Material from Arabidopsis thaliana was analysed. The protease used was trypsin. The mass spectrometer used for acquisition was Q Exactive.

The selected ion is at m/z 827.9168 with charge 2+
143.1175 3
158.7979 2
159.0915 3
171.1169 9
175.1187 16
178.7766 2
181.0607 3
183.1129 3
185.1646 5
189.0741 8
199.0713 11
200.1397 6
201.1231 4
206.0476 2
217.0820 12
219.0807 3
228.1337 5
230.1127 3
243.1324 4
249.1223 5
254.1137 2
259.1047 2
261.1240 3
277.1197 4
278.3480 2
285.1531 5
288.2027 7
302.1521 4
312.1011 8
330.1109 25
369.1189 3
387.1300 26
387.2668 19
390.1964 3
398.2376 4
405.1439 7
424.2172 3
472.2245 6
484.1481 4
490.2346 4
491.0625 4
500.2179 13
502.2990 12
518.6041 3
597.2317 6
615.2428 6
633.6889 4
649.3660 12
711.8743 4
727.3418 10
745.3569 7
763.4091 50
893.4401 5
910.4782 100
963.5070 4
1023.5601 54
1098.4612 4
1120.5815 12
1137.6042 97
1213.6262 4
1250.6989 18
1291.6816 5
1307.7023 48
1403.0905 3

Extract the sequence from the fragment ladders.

The precursor at m/z 827.9168, charge 2+, has a neutral mass of 1653.819 Da.

y series, C-terminal end first, starting from the mass of water plus a proton (19.018):
y1 175.1187: +156.1009 = R
y2 288.2027: +113.0840 = L/I
y3 387.2668: +99.0641 = V
y4 502.2990: +115.0322 = D
y5 649.3660: +147.0670 = F
y6 763.4091: +114.0431 = N
y7 910.4782: +147.0691 = F
y8 1023.5601: +113.0819 = L/I
y9 1137.6042: +114.0441 = N
y10 1250.6989: +113.0947 = L/I
y11 1307.7023: +57.0034 = G
Last y ion to MH+: 347.12 = a gap, left open

The b series goes from the N-terminus, and its starting value is a proton (1.007):
b2 217.0820: +216.0747 = maybe C + L/I, or D + T, or E + S; order not shown
b4 405.1439: +188.0619 = maybe G + M, or S + T; order not shown
b ion 745.3569: +340.2130 = a gap, left open

The complement of y 1307.7023 lies 131.05 from b 217.0820: M

That gives [gap 216.0747]MGLNLFNFDVLR; these steps do not settle the rest. L stands for leucine or isoleucine, which have the same mass.

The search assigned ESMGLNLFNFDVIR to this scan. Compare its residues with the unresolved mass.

ES weighs 216.075, for the gap of 216.0747.
Its calculated mass is 1653.818 Da, and the precursor gives 1653.819.

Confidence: 99%
Labelled peaks:
175.12,y1
199.07,b2-H2O
200.14,int LN-CO
217.08,b2
219.08,int SM
228.13,int LN
285.15,int GLN
288.20,y2
302.15,int MGL
330.11,b3-H2O
387.13,b4-H2O
387.27,y3
398.24,int GLNL
405.14,b4
500.22,b5-H2O
502.30,y4
615.24,b6-NH3
649.37,y5
727.34,b7-H2O
745.36,b7
763.41,y6
910.48,y7
1023.56,y8
1120.58,y9-NH3
1137.60,y9
1250.70,y10
1307.70,y11